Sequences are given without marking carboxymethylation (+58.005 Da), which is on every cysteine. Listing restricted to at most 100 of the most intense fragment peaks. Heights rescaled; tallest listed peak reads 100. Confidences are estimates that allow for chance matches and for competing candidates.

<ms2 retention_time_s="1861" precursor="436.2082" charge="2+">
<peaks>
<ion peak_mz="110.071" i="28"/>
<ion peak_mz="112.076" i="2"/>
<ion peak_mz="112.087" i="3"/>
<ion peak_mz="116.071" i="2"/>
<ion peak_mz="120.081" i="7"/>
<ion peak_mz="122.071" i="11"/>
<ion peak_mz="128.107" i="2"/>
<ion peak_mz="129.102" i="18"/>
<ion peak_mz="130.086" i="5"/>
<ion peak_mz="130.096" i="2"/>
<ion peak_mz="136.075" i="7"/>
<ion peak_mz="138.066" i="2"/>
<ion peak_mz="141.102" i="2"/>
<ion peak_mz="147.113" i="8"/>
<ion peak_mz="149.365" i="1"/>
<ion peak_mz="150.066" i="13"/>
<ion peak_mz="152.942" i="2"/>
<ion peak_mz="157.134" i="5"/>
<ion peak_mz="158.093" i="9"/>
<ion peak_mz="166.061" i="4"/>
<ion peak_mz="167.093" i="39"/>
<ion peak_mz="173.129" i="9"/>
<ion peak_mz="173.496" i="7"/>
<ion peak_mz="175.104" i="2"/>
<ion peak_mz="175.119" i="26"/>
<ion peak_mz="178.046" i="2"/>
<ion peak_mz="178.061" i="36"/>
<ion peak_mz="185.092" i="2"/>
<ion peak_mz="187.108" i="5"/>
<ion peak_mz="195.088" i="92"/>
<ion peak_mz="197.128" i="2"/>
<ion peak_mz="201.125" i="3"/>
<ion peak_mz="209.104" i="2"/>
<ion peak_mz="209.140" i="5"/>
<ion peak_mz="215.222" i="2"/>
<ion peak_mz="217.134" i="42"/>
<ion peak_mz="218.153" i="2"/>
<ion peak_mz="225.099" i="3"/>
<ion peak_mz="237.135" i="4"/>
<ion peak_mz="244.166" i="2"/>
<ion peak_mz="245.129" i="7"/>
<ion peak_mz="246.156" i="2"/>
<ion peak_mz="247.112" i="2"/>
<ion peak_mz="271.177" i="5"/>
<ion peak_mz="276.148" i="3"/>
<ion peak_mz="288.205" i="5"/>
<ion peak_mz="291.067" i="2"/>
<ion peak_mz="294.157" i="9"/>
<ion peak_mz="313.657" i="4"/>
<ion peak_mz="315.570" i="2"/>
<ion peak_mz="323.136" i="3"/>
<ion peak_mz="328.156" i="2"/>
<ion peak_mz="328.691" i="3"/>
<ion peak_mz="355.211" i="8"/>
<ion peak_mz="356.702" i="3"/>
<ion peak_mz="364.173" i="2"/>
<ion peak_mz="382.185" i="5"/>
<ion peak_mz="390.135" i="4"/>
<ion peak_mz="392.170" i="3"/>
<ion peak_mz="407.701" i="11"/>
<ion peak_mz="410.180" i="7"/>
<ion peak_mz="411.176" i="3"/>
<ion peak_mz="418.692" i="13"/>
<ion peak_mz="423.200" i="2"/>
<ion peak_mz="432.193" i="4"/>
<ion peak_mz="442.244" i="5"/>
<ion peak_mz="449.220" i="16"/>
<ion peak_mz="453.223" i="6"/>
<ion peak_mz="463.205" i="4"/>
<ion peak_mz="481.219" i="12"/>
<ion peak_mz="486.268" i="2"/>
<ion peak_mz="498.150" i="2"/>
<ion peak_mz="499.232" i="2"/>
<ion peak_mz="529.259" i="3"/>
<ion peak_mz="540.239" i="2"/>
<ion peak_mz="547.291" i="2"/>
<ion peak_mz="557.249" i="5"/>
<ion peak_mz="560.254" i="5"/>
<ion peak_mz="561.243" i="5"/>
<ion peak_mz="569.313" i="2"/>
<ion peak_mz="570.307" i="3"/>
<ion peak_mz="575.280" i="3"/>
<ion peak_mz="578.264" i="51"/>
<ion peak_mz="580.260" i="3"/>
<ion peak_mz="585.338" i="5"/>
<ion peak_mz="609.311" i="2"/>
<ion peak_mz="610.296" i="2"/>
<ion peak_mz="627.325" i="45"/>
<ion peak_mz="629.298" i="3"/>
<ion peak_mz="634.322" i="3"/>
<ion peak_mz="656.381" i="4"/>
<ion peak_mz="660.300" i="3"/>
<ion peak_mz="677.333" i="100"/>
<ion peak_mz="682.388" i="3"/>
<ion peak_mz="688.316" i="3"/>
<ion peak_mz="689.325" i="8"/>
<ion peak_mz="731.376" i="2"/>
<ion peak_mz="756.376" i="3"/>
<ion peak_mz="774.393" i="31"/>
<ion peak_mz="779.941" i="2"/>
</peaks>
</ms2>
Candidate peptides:
1) GHVECLR: 99%
Bond coverage: 6 of 6 | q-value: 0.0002 | Protein: Ankycorbin (RAI14, Q9P0K7) | Organism: Homo sapiens | Residues whose order the peaks leave open: none
Fragment matches: {"y5": 677.33, "b2": 195.09, "y4": 578.26, "a2": 167.09, "Imm-H": 110.07, "y1": 175.12, "y3": 449.22, "y6^2": 407.70, "y1-NH3": 158.09, "b3": 294.16, "int(HV-CO)": 209.14, "y4-H2O": 560.25, "y4-NH3": 561.24, "y2": 288.21, "y2-NH3": 271.18, "int(VEC)": 390.14, "int(HV)": 237.14, "y3-NH3": 432.19, "Imm-R-NH3": 112.09, "b3-H2O": 276.15, "y5-NH3": 660.30, "int(EC)": 291.07, "b4": 423.20}

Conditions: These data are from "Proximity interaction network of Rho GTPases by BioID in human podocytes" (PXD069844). The sample originates from Homo sapiens. Recorded for this sample: material: immortalized podocytes, streptavidin pulldown; treatment: BioID bait Rac1; genotype: nucleotide-free mutant. Digestion: trypsin. The measurements were made on Orbitrap Fusion.